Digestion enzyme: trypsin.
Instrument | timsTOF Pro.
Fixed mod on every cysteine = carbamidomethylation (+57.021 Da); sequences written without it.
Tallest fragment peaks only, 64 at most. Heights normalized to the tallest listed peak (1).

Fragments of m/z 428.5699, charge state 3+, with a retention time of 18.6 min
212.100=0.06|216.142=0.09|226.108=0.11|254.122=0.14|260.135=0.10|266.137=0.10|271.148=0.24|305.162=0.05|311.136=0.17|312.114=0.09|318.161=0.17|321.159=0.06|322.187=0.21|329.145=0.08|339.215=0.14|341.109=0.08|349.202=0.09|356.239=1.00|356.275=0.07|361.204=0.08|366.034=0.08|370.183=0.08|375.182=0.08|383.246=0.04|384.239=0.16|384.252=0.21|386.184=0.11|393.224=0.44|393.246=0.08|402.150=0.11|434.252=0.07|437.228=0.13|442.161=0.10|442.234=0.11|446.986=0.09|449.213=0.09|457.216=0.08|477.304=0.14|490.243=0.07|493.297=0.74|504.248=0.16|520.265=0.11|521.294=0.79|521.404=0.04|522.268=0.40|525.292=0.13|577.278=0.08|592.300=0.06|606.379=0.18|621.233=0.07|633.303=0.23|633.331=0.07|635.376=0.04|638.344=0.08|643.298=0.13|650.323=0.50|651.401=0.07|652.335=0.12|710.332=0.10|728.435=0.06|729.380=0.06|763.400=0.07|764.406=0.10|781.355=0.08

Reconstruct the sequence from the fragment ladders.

The precursor at m/z 428.5699, charge 3+, has a neutral mass of 1282.688 Da.

y fragments, read from the C-terminus, starting with one water and one proton (19.018):
y2 322.187: +303.169 = a gap (could be F + R, in either order)
y3 393.224: +71.037 = A
y4 522.268: +129.044 = E
y5 650.323: +128.055 = Q
y6 763.400: +113.077 = L/I
Remaining mass between the last y ion and MH+: 520.30 = a gap that this step does not resolve

Stepping through the b ions from the N-terminus, beginning from a proton (1.007):
b2 271.148: +270.141 = a gap (could be N + R, in either order)
b3 384.239: +113.091 = L/I
b4 521.294: +137.055 = H

So far the sequence reads [270.141]LHLQEA[303.169], with masses in place of the unread parts. Read L as L or I.

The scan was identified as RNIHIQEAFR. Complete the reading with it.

- RN: calculated 270.144, observed 270.141
- FR: calculated 303.170, observed 303.169
The peptide's calculated mass is 1282.689 Da.

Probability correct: 99%
What each peak is: 254.122: b2-17 | 271.148: b2 | 305.162: y2-17 | 311.136: int(QEA-18) | 322.187: y2 | 329.145: int(QEA) | 356.239: a3 | 384.239: b3 | 393.224: y3 | 493.297: a4 | 504.248: y4-18 | 521.294: b4 | 522.268: y4 | 633.303: y5-17 | 650.323: y5 | 763.400: y6